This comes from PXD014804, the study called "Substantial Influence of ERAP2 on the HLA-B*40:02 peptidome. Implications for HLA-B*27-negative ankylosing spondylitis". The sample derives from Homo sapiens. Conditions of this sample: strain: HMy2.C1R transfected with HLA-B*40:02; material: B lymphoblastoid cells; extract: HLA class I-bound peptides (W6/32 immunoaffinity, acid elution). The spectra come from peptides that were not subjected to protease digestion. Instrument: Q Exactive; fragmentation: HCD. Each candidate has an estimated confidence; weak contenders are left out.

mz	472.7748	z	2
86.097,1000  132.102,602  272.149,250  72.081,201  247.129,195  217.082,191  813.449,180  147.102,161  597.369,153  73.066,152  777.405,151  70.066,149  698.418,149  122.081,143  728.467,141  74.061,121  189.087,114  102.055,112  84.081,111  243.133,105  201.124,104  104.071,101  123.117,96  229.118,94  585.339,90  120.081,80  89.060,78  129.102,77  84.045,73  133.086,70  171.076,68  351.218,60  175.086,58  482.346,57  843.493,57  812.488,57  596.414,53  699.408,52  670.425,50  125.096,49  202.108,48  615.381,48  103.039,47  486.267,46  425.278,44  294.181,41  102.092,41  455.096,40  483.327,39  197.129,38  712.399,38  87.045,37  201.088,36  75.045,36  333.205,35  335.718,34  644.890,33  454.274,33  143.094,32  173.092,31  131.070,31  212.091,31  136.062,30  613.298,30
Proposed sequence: TDLRVIDL
How sure: very likely, 95%
Mods: none
Elemental formula: C41H73N11O14
Monoisotopic mass: 943.5338 Da
Precursor error: +1.3 ppm
Intensity explained: 52%
Cleavages seen: 7 of 7
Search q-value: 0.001
Taxon: Homo sapiens
Order not fixed by the main ion series: none
Fragment matches: {"y1": 132.102, "y2": 247.129, "y5": 615.381, "y6": 728.467, "y7": 843.493, "b2": 217.082, "b4": 486.267, "b5": 585.339, "b6": 698.418, "b7": 813.449, "y2-H2O": 229.118, "y5-H2O": 597.369, "a1": 74.061, "a2": 189.087, "a6": 670.425, "LRVI internal": 482.346, "imm V": 72.081, "imm L/I": 86.097}